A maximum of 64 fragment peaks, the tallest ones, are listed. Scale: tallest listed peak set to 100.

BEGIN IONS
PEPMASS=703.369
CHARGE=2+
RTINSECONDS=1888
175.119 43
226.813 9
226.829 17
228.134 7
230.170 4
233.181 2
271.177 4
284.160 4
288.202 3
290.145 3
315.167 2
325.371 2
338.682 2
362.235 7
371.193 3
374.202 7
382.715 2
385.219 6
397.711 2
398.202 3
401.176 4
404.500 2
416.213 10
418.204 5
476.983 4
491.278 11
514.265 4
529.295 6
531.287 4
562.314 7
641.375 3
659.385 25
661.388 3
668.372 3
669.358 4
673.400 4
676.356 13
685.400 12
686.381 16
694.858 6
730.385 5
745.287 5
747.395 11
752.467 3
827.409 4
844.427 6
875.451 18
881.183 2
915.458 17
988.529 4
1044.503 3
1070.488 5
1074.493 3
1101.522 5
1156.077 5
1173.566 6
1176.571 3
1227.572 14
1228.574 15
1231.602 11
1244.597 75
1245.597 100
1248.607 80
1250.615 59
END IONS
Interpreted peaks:
| m/z | ion |
|---|---|
| 175.119 | y1 +R |
| 290.145 | y2 +D |
| 418.204 | y3 +Q |
| 531.287 | y4 +L |
| 730.385 | y6 +AQ |
| 844.427 | y7 +N |
| 915.458 | y8 +A |
| 1044.503 | y9 +E |
| 362.235 | b1 +(tmtpro)-G |
| 491.278 | b2 +E |
| 562.314 | b3 +A |
| 676.356 | b4 +N |
| 747.395 | b5 +A |
| 875.451 | b6 +Q |
| 988.529 | b7 +L |
| 401.176 | y3-NH3 |
| 514.265 | y4-NH3 |
| 694.858 | precursor-NH3^2 |
Proposed peptides:
1) (tmtpro)-GEANAQLQDR - very strong, 99%
Modified residues: a TMTpro tag on the N-terminus
Formula: C51[13C]7H97N17[15N]2O21
Calculated mass: 1404.7282 Da
Intensity explained: 23%
Cleavages seen: 9 of 9
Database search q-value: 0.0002
Organism: Bdellovibrio bacteriovorus
Measured neutral mass: 1404.723 Da

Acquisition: Sample organism: Bdellovibrio bacteriovorus HD100. The sample: strain: HD100 and K-12 MG1655; material: cell pellet; genotype: wild type; medium: Ca/HEPES buffer. The peptides result from digestion with trypsin. These spectra were measured on Orbitrap Fusion Lumos.